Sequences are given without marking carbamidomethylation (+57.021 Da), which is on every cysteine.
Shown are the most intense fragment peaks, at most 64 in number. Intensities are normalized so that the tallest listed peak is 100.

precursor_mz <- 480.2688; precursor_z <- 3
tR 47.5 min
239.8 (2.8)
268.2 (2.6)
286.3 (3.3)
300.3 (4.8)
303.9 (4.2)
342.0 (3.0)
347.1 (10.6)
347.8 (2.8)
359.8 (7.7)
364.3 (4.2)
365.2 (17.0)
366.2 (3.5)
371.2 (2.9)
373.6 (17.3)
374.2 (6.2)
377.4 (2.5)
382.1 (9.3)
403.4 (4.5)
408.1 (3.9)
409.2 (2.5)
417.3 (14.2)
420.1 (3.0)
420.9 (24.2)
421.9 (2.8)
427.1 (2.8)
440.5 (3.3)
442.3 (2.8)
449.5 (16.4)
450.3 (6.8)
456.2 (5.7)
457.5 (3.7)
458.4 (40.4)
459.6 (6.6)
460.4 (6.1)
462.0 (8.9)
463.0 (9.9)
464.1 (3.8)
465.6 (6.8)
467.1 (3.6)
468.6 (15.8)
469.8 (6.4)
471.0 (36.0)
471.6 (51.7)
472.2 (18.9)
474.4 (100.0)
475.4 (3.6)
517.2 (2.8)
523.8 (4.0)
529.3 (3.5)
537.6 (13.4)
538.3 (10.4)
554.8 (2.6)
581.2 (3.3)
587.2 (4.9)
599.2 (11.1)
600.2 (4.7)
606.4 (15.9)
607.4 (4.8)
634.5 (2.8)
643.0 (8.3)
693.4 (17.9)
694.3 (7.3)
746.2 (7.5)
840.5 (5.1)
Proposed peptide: GK[+8.0142]EFEFSQLPLK[+8.0142]
Confidence: very high
Chemical formula: C55[13C]12H103N11[15N]4O19 | Calculated monoisotopic mass: 1437.7839 Da | Error: +0.5 ppm | Bonds covered: 6 of 11 | Source protein: Signal recognition particle receptor subunit beta (SRPRB, Q9Y5M8) | Protein positions: 229-240 | Species: Homo sapiens | Residues the ladder does not order: G1-E5, Q8-L9
Annotation:
239.8 (2.8) ?
268.2 (2.6) y2
286.3 (3.3) ?
300.3 (4.8) ?
303.9 (4.2) ?
342.0 (3.0) ?
347.1 (10.6) y6^2 or y3-H2O
347.8 (2.8) ?
359.8 (7.7) ?
364.3 (4.2) ?
365.2 (17.0) y3
366.2 (3.5) y3 13C
371.2 (2.9) ?
373.6 (17.3) b6^2
374.2 (6.2) ?
377.4 (2.5) ?
382.1 (9.3) ?
403.4 (4.5) ?
408.1 (3.9) ?
409.2 (2.5) ?
417.3 (14.2) b7^2
420.1 (3.0) ?
420.9 (24.2) y7^2
421.9 (2.8) ?
427.1 (2.8) ?
440.5 (3.3) ?
442.3 (2.8) ?
449.5 (16.4) ?
450.3 (6.8) ?
456.2 (5.7) ?
457.5 (3.7) ?
458.4 (40.4) ?
459.6 (6.6) ?
460.4 (6.1) ?
462.0 (8.9) ?
463.0 (9.9) ?
464.1 (3.8) ?
465.6 (6.8) ?
467.1 (3.6) ?
468.6 (15.8) ?
469.8 (6.4) ?
471.0 (36.0) ?
471.6 (51.7) ?
472.2 (18.9) b8-H2O^2
474.4 (100.0) precursor-H2O^3
475.4 (3.6) ?
517.2 (2.8) ?
523.8 (4.0) ?
529.3 (3.5) ?
537.6 (13.4) b9^2
538.3 (10.4) ?
554.8 (2.6) ?
581.2 (3.3) b5-H2O
587.2 (4.9) ?
599.2 (11.1) b5
600.2 (4.7) b5 13C
606.4 (15.9) y5
607.4 (4.8) y5 13C
634.5 (2.8) ?
643.0 (8.3) b11^2
693.4 (17.9) y6
694.3 (7.3) y6 13C
746.2 (7.5) ?
840.5 (5.1) y7

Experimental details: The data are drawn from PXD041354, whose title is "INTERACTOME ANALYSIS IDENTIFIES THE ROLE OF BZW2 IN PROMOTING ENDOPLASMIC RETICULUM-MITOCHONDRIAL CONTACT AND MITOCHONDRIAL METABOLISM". The sample was prepared from Homo sapiens. Conditions of this sample: strain: HEK293; material: cells; genotype: stable BZW2 expression; extract: anti-FLAG immunoprecipitation. The peptides result from digestion with trypsin. Instrument: Orbitrap Fusion; fragmentation: CID. The fragment scans are low resolution (about ±0.5 m/z).